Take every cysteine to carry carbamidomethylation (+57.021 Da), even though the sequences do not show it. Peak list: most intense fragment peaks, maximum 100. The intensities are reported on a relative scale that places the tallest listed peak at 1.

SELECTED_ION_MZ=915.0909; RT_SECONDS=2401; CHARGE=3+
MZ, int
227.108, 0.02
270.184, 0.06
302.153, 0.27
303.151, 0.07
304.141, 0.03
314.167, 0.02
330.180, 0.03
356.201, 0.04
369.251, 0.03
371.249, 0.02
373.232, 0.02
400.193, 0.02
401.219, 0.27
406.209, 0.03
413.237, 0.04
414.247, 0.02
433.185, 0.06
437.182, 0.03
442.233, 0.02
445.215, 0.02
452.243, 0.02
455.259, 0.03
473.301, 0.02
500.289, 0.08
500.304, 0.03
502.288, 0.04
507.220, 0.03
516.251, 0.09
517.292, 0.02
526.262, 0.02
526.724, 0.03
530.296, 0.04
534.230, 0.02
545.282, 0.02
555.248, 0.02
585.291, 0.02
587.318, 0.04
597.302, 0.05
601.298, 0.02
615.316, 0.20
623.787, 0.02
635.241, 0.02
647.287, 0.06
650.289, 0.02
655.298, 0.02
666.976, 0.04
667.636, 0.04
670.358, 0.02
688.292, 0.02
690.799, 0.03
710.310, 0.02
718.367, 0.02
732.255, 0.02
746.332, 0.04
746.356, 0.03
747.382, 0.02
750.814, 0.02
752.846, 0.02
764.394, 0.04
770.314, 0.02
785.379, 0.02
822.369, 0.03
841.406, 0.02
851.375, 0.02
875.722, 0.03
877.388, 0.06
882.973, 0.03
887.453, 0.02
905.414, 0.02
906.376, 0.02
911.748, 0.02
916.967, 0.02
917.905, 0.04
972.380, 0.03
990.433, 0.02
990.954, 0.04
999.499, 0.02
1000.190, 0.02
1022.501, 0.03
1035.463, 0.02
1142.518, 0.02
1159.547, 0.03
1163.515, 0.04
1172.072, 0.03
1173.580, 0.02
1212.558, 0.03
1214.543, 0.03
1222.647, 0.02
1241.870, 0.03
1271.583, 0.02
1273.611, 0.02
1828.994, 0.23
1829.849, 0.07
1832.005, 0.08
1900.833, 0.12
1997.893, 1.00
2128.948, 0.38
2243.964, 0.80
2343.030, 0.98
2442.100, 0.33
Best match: AMVVVDMPFGSYEASHEEAYANAVR, high
Share of listed intensity explained: 67%
Bond coverage: 12 of 24
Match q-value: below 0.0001
Protein: 3-methyl-2-oxobutanoate hydroxymethyltransferase (panB, B8GVL8)
Residues: 85-109
Fragment annotation: 302.153 is b3+; 401.219 is b4+; 413.237 is int(VVVD); 500.289 is b5+; 530.296 is y5+; 587.318 is a6+; 597.302 is b6-H2O+; 615.316 is b6+; 623.787 is y11++; 746.356 is b7+; 747.382 is y7-NH3+; 764.394 is y7+; 877.388 is y16++; 990.433 is b18++; 1022.501 is y9+; 1142.518 is y10-NH3+; 1159.547 is y10+; 1163.515 is y21-NH3++; 1212.558 is y22-H2O++; 1900.833 is y17+; 1997.893 is y18+; 2128.948 is y19+; 2243.964 is y20+; 2343.030 is y21+; 2442.100 is y22+

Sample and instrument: The specimen is from Caulobacter vibrioides NA1000. Conditions of this sample: strain: NA1000; material: whole cells. enzyme=trypsin. Instrument = timsTOF Pro.